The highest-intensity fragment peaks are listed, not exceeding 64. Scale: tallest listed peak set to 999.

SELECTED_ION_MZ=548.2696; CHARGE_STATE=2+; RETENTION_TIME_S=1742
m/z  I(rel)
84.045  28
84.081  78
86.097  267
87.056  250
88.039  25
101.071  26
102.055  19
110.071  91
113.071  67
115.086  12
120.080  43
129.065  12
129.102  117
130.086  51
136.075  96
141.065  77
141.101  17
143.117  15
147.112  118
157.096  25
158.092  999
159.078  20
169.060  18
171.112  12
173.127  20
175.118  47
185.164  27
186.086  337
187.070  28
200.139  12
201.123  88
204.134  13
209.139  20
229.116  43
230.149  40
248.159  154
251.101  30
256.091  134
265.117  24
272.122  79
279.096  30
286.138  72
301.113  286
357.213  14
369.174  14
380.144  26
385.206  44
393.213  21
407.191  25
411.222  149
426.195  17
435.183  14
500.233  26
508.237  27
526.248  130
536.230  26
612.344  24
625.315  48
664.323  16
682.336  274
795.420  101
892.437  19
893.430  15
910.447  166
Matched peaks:
147.112: y1
248.159: y2
411.222: y3
526.248: y4
625.315: y5
682.336: y6
795.420: y7
910.447: y8
186.086: b2
301.113: b3
129.102: y1-H2O
130.086: y1-NH3
230.149: y2-H2O
393.213: y3-H2O
508.237: y4-H2O
664.323: y6-H2O
892.437: y8-H2O
87.056: a1
158.092: a2
143.117: int LG-CO
157.096: int GV
171.112: int LG
187.070: int AD
201.123: int DL-CO
229.116: int DL
251.101: int DY-CO
265.117: int YT
272.122: int GVD
279.096: int DY
286.138: int DLG
380.144: int DYT
385.206: int DLGV
435.183: int GVDY
84.081: immonium K-NH3
86.097: immonium L/I
88.039: immonium D
136.075: immonium Y
Proposed sequence: [Carbamidomethyl]-GADLGVDYTK [leaning, 65%]
Measured neutral mass: 1094.525 Da

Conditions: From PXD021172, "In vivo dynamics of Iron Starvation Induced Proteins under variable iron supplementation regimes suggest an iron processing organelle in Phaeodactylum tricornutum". Material from Phaeodactylum tricornutum was analysed. Sample conditions: material: cells. Digestion: trypsin. Source instrument: Q Exactive Plus.